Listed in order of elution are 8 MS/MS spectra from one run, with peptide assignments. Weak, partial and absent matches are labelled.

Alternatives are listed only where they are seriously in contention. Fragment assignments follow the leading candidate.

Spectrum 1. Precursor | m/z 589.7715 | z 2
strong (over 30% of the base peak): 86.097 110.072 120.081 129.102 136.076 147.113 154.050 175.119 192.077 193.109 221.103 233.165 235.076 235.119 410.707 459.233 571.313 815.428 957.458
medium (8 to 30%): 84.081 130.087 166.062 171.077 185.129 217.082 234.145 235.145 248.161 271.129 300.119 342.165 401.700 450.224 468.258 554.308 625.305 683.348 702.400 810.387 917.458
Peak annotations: y1 +K 147.113; y9 815.428; b2 +SM[Oxidation] 235.076; y1-H2O 129.102; y1-NH3 130.087; b2-CH4SO 171.077; b3-CH4SO 300.119; K-NH3 immonium 84.081
First choice: SM[Oxidation]EPADSGAAVK
Conf.: very likely
Competing matches: none
Formula: C47H79N13O20S | Theoretical neutral mass: 1177.5285 Da | Cleavages seen: 3 of 11 | Stretches of unproven order: S1-M2, P4-V11

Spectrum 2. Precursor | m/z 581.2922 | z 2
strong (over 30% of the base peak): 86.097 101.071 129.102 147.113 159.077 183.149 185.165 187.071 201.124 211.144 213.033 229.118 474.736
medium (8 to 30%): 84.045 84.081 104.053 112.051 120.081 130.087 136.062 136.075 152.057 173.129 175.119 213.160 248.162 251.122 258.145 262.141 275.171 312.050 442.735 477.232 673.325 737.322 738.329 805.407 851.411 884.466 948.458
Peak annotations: y1 +K 147.113; y2 +Q 275.171; y4 +SD 477.232; y7 +SQL 805.407; b2 +DL 229.118; y1-H2O 129.102; y1-NH3 130.087; y2-NH3 258.145; a2 201.124; Q-NH3 immonium 84.045; K-NH3 immonium 84.081; L/I immonium 86.097; Q immonium 101.071
First choice: DLQSQLSDQK
Conf.: near certain
Competing matches: none
Formula: C47H80N14O20 | Theoretical neutral mass: 1160.5673 Da | Cleavages seen: 5 of 9 | Stretches of unproven order: D1-L2, S4-L6, S7-D8

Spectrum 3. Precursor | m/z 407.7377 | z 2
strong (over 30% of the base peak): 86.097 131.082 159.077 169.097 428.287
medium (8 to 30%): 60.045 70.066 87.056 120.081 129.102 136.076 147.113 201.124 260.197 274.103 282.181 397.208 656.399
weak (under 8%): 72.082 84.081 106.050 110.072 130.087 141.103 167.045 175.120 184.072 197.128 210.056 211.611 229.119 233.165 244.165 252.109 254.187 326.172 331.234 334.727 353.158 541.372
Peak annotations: y1 +K 147.113; y2 +I 260.197; y3 +A 331.234; y4 +P 428.287; y5 +I 541.372; y6 +D 656.399; b2 +SA 159.077; b3 +D 274.103; y1-H2O 129.102; y1-NH3 130.087; a1 60.045; a2 131.082; PA-CO internal 141.103; PA internal 169.097; DI-CO internal 201.124; DI internal 229.119; IPA internal 282.181; DIP internal 326.172; ADIP internal 397.208; P immonium 70.066; K-NH3 immonium 84.081; L/I immonium 86.097
First choice: SADIPAIK
Conf.: near certain
Competing matches: none
Formula: C36H63N9O12 | Theoretical neutral mass: 813.4596 Da | Cleavages seen: 6 of 7 | Stretches of unproven order: S1-A2

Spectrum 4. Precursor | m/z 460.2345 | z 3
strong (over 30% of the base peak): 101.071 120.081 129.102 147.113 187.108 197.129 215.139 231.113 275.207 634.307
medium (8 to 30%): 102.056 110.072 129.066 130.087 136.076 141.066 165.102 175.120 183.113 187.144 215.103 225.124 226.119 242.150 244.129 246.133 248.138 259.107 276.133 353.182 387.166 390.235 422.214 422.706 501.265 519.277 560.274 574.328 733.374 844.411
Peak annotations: y1 +K 147.113; y2 +K 275.207; y3 +D 390.235; y4 +E 519.277; y5 +D 634.307; y6 +V 733.374; y1-H2O 129.102; y1-NH3 130.087; y3-NH3++ 187.108; y4-H2O 501.265; y7-NH3 844.411; y7-H2O++ 422.214; y7-NH3++ 422.706; y9-NH3++ 560.274; b2-H2O 225.124; b3-H2O 353.182; a1 102.056; a2 215.139; VD internal 215.103; LQ internal 242.150; DK internal 244.129; QF-CO internal 248.138; QF internal 276.133; Q immonium 101.071; F immonium 120.081
First choice: ELQFQVDEDKK
Conf.: near certain
Competing matches: none
Formula: C60H95N15O22 | Theoretical neutral mass: 1377.6776 Da | Cleavages seen: 6 of 10 | Stretches of unproven order: E1-Q5

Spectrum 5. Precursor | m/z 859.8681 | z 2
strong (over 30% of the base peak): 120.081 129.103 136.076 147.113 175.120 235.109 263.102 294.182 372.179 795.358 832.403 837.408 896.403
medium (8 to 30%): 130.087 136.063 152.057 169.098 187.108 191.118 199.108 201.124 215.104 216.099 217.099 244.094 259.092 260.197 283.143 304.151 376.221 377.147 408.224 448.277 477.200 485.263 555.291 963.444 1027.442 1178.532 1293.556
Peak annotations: y1 +K 147.113; y2 +L 260.197; y4 +ST 448.277; y8 896.403; y9 +M 1027.442; b2 +FD 263.102; b4 +VD 477.200; y1-H2O 129.103; y1-NH3 130.087; y8-CH4SO 832.403; y9-CH4SO 963.444; y11-CH4SO 1178.532; y12-CH4SO 1293.556; a2 235.109; F immonium 120.081
First choice: FDVDSQMGM[Oxidation]DESTLK
Conf.: near certain
Competing matches: none
Formula: C70H111N17O29S2 | Theoretical neutral mass: 1717.7175 Da | Cleavages seen: 7 of 14 | Stretches of unproven order: F1-D2, V3-D4, S5-Q6, G8-E11, S12-T13

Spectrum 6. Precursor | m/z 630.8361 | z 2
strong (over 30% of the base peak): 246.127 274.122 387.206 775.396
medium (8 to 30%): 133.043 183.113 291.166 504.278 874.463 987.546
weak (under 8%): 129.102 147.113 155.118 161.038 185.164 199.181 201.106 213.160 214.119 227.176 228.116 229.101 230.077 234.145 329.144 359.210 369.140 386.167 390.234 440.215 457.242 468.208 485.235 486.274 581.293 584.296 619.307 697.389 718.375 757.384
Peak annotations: y1 +K 147.113; y2 +S 234.145; y3 +G 291.166; y4 +V 390.234; y5 +N 504.278; y6 +D 619.307; y7 +V 718.375; y8 +G 775.396; y9 +V 874.463; y10 +L 987.546; b2 +C[Carbamidomethyl]L 274.122; b3 +L 387.206; b4 +V 486.274; b7 +GVD 757.384; y1-H2O 129.102; a1 133.043; a2 246.127; a3 359.210; LV-CO internal 185.164; LL-CO internal 199.181; LV internal 213.160; NV internal 214.119; LL internal 227.176; DN internal 230.077; VDN internal 329.144; GVDN internal 386.167
First choice: C[Carbamidomethyl]LLVGVDNVGSK
Conf.: near certain
Competing matches: none
Formula: C53H93N15O18S | Theoretical neutral mass: 1259.6544 Da | Cleavages seen: 10 of 11 | Stretches of unproven order: C1-L2

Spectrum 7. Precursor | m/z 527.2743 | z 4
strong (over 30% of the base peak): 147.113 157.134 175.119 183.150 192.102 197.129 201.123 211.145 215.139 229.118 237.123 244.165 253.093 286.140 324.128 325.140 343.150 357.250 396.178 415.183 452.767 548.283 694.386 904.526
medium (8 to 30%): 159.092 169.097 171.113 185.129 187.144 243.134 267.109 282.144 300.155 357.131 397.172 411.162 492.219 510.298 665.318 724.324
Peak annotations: y1 +K 147.113; y3 +PI 357.250; y6 +AHE 694.386; y8 +PL 904.526; y8++ 452.767; a2 237.123; DGL internal 286.140; PLAHE internal 548.283; W immonium 159.092
First choice: YTIDHTWDGLPLAHEPIK
Conf.: toss-up
Competing matches: none

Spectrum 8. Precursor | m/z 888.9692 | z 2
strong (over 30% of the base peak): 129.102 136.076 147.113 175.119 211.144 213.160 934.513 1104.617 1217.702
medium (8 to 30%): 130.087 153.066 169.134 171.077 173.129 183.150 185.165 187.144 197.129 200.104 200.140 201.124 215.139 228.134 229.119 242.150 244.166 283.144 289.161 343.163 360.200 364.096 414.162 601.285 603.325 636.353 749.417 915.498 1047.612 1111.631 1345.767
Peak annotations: y1 +R 175.119; y3 +GG 289.161; y4 +A 360.200; y6 +YL 636.353; y9 +GQI 934.513; y10 +L 1047.612; y11 +G 1104.617; y12 +L 1217.702; y13 +Q 1345.767; b5-H2O 414.162; AQ internal 200.104; GLG internal 228.134; QL internal 242.150; Y immonium 136.076
First choice: GDTSAQLGLGQIYLAGGR
Conf.: near certain
Competing matches: none
Formula: C76H125N23O26 | Theoretical neutral mass: 1775.9166 Da | Cleavages seen: 9 of 17 | Stretches of unproven order: G1-A5, G10-I12, Y13-L14

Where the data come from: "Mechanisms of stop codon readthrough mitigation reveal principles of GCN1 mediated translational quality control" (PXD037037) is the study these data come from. Organisms in this study: Caenorhabditis elegans and Homo sapiens. Digestion protease: trypsin. Setup: Q Exactive HF, HCD.